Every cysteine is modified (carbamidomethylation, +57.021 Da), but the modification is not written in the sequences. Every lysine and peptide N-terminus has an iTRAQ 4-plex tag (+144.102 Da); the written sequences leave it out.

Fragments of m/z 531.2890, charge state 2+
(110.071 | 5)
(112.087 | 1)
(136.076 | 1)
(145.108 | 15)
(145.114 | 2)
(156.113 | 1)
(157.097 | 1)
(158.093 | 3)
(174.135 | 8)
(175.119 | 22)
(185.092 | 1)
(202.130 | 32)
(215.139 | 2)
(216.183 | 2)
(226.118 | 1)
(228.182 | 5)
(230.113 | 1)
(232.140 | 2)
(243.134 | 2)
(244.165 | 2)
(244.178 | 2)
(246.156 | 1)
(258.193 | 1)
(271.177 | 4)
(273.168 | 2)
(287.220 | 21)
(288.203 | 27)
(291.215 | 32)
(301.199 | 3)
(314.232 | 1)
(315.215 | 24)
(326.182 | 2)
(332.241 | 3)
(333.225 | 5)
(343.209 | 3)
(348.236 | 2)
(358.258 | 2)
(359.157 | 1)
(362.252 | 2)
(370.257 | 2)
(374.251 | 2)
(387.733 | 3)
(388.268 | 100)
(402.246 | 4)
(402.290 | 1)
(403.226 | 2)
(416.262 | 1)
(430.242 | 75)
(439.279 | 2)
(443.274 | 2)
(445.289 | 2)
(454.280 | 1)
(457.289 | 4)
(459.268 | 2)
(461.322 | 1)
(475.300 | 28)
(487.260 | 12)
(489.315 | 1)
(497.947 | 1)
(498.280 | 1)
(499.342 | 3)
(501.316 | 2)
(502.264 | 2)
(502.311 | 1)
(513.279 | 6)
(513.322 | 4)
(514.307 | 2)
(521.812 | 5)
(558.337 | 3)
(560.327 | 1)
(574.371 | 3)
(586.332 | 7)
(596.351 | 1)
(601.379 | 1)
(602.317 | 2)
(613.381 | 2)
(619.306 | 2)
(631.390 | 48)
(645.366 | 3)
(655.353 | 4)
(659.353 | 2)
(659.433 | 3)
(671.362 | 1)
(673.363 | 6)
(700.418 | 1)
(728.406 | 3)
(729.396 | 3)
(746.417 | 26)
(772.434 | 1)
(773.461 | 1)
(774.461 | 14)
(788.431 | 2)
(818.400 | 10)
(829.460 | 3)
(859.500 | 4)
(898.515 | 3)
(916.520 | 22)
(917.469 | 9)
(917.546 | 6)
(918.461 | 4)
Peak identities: {"175.119": "y1 +R", "403.226": "y3 +LD", "619.306": "y5 +SE", "818.400": "y7 +AQ", "244.178": "b1 +V", "315.215": "b2 +A", "443.274": "b3 +Q", "659.353": "b5 +SE", "772.434": "b6 +L", "158.093": "y1-NH3", "513.279": "b4-NH3", "216.183": "a1", "287.220": "a2", "112.087": "imm. R-NH3", "145.108": "cleaved tag"}
Peptide matches:
#1 VAQSELDR	0.90
Modified residues: only the fixed ones | Calculated monoisotopic mass: 1060.5635 Da | Explained intensity: 16% | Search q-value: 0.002 | Protein's organism: Mus musculus | Precursor neutral mass: 1060.563 Da | Order not shown by the fragments: S4-E5

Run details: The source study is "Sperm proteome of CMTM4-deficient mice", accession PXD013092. Sampled organism(s): Mus musculus. Sample conditions: material: sperm; itraq mix: Cmtm4 knockout and wild type. Proteolysis: trypsin. Instrument of acquisition: Q Exactive.